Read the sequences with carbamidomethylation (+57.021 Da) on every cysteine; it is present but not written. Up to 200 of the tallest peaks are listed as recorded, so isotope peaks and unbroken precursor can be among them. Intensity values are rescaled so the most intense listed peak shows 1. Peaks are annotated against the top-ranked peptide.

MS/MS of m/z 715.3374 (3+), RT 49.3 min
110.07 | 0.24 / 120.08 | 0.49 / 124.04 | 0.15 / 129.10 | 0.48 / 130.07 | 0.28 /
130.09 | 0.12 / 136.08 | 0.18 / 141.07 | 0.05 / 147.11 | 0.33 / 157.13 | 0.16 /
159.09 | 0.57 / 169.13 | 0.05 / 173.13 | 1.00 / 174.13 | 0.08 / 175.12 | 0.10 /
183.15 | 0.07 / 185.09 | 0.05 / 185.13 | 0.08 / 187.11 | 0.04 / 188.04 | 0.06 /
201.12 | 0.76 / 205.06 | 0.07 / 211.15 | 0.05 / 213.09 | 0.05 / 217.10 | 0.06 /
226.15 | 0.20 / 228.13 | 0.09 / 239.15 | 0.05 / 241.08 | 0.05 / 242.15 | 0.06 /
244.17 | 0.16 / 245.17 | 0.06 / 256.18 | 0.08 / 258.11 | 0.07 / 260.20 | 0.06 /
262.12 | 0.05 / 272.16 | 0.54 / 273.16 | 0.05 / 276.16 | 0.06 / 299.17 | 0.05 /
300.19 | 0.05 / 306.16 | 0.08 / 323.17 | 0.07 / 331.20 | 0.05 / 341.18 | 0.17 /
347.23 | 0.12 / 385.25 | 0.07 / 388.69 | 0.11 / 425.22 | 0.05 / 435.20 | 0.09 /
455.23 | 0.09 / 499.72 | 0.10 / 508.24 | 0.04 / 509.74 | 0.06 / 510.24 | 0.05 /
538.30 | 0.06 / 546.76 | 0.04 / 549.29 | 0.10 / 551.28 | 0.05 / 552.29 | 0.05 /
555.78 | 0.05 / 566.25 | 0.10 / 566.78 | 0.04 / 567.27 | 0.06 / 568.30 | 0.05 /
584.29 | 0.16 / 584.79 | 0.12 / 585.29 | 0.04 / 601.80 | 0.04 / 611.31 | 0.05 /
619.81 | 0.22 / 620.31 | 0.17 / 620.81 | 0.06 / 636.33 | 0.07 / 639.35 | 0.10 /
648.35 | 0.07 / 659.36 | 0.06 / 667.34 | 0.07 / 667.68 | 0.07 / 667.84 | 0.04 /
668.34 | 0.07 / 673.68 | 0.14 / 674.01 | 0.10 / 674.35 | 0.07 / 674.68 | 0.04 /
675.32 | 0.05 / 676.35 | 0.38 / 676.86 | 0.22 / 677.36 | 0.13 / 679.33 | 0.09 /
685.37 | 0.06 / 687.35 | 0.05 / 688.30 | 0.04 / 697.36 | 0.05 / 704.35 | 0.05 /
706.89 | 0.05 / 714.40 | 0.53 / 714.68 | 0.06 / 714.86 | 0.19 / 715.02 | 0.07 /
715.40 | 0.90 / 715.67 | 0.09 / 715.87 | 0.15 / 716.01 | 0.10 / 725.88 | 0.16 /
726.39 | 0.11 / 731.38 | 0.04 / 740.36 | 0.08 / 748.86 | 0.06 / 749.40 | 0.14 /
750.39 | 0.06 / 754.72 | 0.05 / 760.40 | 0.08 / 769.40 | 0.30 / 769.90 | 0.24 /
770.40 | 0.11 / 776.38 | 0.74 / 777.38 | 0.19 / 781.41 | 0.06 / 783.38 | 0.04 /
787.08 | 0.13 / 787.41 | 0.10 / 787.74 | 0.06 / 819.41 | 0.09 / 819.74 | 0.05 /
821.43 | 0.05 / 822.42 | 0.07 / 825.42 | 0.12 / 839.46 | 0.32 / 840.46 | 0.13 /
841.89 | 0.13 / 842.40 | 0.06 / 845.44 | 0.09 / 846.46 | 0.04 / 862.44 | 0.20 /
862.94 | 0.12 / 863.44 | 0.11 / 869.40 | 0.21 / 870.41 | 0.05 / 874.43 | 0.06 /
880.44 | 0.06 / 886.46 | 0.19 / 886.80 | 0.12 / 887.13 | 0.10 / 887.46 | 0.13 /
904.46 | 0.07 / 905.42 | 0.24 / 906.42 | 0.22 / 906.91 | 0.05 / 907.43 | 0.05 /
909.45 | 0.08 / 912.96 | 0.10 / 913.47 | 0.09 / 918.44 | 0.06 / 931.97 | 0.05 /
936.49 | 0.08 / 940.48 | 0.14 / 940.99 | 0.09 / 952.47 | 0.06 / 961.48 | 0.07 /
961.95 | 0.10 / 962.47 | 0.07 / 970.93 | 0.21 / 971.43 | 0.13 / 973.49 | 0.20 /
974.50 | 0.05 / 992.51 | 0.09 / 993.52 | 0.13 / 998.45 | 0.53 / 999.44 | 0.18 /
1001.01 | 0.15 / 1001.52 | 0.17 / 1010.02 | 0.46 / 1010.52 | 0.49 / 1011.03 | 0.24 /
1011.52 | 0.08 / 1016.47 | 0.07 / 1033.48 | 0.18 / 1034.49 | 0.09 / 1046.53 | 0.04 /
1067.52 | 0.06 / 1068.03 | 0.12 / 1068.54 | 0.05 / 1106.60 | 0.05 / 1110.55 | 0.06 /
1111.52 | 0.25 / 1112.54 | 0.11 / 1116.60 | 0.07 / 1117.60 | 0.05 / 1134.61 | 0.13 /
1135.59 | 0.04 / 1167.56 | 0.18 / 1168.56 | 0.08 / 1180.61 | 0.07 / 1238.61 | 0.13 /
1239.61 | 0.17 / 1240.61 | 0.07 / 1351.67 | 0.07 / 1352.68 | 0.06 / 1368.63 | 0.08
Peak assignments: 175.12: y1 +R, 306.16: y2 +M, 435.20: y3 +E, 566.25: y4 +M, 679.33: y5 +L, 776.38: y6 +P, 388.69: y6++, 905.42: y7 +E, 1033.48: y8 +Q, 256.18: b2 +VR, 611.31: b5 +PEE, 740.36: b6 +E, 869.40: b7 +E, 998.45: b8 +E, 499.72: b8++, 1111.52: b9 +L, 1239.61: b10 +Q, 1368.63: b11 +E, 1016.47: y8-NH3, 508.24: y8-H2O++, 239.15: b2-NH3, 120.08: b2-NH3++, 777.38: y6 13C, 870.41: b7 13C, 906.42: y7 13C, 999.44: b8 13C, 1240.61: b10 13C
Peptide call: VRPEEEEELQEPLMEMR
Match confidence: 0.99
Calculated monoisotopic mass: 2142.9926 Da; Precursor mass error: -1.0 ppm; Explained intensity: 18%; Backbone bonds with an ion: 13 of 16; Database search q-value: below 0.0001; Protein: GPI ethanolamine phosphate transferase 3, catalytic subunit (Pigo, Q562G0); Stretches of unproven order: V1-R2, P3-E5
Likely co-fragmented peptide: SLAINPKDPPTWSVLAGHSHTVSDSIK [z=4] - 147.11: y1, 201.12: b2, 260.20: y2, 272.16: b3, 347.23: y3, 385.25: b4, 549.29: y5, 648.35: y6, 749.40: y7, 839.46: b8, 886.46: y8, 973.49: y9, 1134.61: b11, 1238.61: y12

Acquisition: Organisms in this study: Homo sapiens and Mus musculus. Experimental condition: strain: C57BL/6; material: cerebellum; genotype: Sacs knockout; extract: whole tissue lysate (8 M urea); method: Orbitrap Exploris 480. Digestion of the proteins employed trypsin. Frag. method: HCD.